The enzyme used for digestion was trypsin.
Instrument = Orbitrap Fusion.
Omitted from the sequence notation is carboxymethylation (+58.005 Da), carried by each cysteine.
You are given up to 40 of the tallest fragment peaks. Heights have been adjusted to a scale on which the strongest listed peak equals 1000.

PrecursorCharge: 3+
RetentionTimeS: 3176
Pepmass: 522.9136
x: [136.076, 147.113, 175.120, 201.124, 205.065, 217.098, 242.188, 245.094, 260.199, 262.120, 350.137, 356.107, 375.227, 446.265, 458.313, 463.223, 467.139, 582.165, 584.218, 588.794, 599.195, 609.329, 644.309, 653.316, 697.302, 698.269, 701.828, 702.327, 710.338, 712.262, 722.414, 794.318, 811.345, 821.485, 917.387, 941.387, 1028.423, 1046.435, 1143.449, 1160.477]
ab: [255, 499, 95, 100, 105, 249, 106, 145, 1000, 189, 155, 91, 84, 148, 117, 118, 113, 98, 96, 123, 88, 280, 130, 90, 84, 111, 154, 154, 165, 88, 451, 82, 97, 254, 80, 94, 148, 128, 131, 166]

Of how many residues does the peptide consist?
13 residues.

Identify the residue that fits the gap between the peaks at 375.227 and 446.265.
They sit 71.038 apart, and that matches alanine (A) (residue mass 71.037).

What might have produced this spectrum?
FNECGHVLYADIK, near certain

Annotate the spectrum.
136.076 imm(Y) | 147.113 y1 | 242.188 y2-H2O | 245.094 b2-NH3 | 260.199 y2 | 262.120 b2 | 350.137 YAD internal | 356.107 CGH internal | 375.227 y3 | 446.265 y4 | 463.223 LYAD internal | 588.794 y10++ | 609.329 y5 | 644.309 y11-H2O++ | 653.316 y11++ | 701.828 y12-NH3++ | 702.327 y12-NH3++ M+1 | 710.338 y12++ | 722.414 y6 | 821.485 y7 | 941.387 b8-NH3